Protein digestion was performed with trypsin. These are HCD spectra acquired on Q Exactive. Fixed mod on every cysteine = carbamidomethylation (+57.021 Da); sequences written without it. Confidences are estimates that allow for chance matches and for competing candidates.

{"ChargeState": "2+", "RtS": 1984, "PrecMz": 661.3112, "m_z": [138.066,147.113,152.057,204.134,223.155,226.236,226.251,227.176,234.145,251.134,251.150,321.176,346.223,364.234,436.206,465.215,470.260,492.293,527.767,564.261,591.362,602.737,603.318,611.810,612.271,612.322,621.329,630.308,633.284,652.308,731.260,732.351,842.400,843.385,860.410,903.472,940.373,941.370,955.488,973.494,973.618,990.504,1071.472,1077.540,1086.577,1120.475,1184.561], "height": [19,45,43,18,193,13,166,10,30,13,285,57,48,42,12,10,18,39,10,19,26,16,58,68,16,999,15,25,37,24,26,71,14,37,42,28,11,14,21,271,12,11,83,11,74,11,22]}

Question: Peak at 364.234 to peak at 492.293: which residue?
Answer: The peaks are 128.059 apart, matching glutamine (Q) with residue mass 128.059.

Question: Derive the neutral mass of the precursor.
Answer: By the relation M = (m/z − 1.00728) × 2, M is 1320.608 Da.

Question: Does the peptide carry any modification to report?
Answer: Yes, this peptide has phosphorylation on S6.

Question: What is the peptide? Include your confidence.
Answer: HLLQVS(ph)QDSSK 0.99

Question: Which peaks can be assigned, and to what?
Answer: precursor-H3PO4^2 = 612.32, b(2) = 251.15, y(9)-H3PO4 = 973.49, a(2) = 223.16, y(9) = 1071.47, y(10)-H3PO4 = 1086.58, y(7)-H3PO4 = 732.35, y(3) = 321.18, b(3)-H2O = 346.22, y(1) = 147.11, y(8)-H3PO4 = 860.41, b(3) = 364.23, b(4) = 492.29, y(6)-H3PO4 = 633.28, y(2) = 234.15, b(8)-H3PO4 = 903.47, b(5) = 591.36, y(6) = 731.26, precursor-H2O^2 = 652.31, y(10) = 1184.56, y(5) = 564.26, y(8)-NH3 = 941.37, y(4) = 436.21, b(10)-H3PO4 = 1077.54, b(9)-H3PO4 = 990.50, y(8)-H2O = 940.37, internal LL = 227.18

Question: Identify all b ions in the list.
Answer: b2, b3, b4 and b5.